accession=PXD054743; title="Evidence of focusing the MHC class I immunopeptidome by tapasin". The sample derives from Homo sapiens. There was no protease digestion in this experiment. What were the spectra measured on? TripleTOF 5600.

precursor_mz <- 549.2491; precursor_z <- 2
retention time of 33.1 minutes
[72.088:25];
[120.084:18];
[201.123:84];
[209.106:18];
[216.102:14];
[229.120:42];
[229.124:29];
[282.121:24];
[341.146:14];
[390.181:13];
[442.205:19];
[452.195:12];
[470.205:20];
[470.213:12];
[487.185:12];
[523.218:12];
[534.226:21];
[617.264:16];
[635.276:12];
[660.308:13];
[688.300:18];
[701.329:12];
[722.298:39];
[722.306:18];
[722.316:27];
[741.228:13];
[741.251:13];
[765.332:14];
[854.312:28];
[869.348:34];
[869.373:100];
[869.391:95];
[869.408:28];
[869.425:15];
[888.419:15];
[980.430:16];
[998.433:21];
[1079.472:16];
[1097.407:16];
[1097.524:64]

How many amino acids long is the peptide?
Residue count: 10.

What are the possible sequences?
VEFSTSGHAY (very high, 99%)

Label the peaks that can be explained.
- 869.373: y8
- 201.123: a2
- 229.120: b2
- 282.121: int SGH
- 534.226: y5
- 998.433: y9
- 722.306: y7
- 617.264: y6-18
- 980.430: y9-18
- 390.181: y3
- 635.276: y6